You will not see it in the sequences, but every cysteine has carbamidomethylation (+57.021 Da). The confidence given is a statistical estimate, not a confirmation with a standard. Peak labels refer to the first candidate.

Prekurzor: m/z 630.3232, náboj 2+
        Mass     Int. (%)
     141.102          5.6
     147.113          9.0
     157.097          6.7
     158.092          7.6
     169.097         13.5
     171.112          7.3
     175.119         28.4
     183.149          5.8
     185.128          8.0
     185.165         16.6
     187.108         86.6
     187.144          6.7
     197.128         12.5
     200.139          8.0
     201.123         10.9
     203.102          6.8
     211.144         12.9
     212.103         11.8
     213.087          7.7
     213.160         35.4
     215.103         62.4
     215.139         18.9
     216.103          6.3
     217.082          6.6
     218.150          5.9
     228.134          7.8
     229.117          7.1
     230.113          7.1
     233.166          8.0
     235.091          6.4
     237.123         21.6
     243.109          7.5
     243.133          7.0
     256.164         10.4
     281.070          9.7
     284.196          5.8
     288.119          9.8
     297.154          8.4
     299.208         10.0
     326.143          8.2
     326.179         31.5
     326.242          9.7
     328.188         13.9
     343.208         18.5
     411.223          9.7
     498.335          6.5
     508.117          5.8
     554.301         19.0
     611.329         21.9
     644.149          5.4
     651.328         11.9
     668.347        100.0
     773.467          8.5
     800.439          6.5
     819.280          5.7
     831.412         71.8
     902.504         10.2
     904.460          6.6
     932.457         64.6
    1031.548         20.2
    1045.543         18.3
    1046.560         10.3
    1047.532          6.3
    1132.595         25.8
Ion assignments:
mz,ion
141.102,int(PA-CO)
158.092,y1-NH3
169.097,int(PA)
175.119,y1
185.165,int(VL-CO)
187.108,a2
187.144,int(LT-CO)
197.128,int(LT-H2O)
212.103,int(PN)
213.160,int(VL)
215.103,b2
215.139,int(LT)
326.143,int(GGPN)
326.179,y3-NH3
328.188,b3
343.208,y3
411.223,b4-H2O
554.301,y5
611.329,y6
651.328,y7-NH3
668.347,y7
831.412,y8
932.457,y9
1045.543,y10
Proposed peptide: DVLTYGGPNPAR
Probability correct: 99%
Formula: C55H86N16O18; Calculated mass: 1258.6306 Da; Mass error: +1.0 ppm; Share of listed intensity explained: 66%; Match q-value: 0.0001; Species: Madurella mycetomatis

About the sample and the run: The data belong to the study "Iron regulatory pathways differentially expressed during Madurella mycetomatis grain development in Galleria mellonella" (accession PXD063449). Organism of origin: Madurella mycetomatis. The sample: strain: MM55; material: mycelia; treatment: iron limitation; time: 7 days; medium: iron-deplete yeast nitrogen base with glucose and glutamine, pH 6.5; extract: SDS lysate, FASP tryptic digest. The peptides come from proteins digested with trypsin. Acquired on Q Exactive with HCD.